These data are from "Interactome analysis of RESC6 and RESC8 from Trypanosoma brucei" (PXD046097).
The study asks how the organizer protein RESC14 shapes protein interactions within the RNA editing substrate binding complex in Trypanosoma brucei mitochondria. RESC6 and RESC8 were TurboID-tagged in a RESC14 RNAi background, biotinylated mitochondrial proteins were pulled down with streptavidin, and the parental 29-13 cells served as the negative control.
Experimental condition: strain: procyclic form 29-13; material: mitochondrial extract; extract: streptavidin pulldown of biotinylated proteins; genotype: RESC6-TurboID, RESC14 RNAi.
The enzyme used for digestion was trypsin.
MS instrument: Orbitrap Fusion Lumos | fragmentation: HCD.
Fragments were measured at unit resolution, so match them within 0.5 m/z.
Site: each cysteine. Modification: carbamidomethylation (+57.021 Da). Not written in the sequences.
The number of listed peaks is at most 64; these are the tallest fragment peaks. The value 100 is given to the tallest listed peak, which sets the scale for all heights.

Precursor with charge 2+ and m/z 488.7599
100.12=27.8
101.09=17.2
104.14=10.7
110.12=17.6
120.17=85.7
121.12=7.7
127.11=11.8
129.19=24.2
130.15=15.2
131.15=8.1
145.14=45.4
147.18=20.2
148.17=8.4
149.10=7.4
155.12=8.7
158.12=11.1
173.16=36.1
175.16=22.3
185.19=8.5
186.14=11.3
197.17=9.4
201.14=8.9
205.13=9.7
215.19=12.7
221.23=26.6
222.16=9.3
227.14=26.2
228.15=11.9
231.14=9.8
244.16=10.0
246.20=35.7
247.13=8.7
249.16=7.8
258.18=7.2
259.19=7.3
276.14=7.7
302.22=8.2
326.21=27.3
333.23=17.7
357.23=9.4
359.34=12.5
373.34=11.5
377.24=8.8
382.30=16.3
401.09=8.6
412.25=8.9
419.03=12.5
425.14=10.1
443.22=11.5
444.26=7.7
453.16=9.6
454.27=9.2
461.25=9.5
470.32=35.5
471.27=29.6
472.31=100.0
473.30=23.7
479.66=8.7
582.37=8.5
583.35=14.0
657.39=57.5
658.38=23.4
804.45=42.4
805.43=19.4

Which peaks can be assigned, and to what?
147.18 [y(1)+], 246.20 [y(2)+], 472.31 [y(4)+], 657.39 [y(6)+], 804.45 [y(7)+], 173.16 [b(2)+], 377.24 [b(4)+], 357.23 [y(3)-H2O+], 582.37 [y(5)-H2O+], 583.35 [y(5)-NH3+], 155.12 [b(2)-H2O+], 302.22 [b(3)-H2O+], 145.14 [a(2)+], 120.17 [immonium F], 473.30 [y(4)+ M+1], 658.38 [y(6)+ M+1], 805.43 [y(7)+ M+1]

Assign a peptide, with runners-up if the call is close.
ATFGQPEVK - almost certain, 99%

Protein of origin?
Probable enoyl-CoA hydratase, mitochondrial (Tb03.48K5.550, Q582Q0), residues 135 to 143.

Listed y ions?
y1, y2, y4, y6 and y7.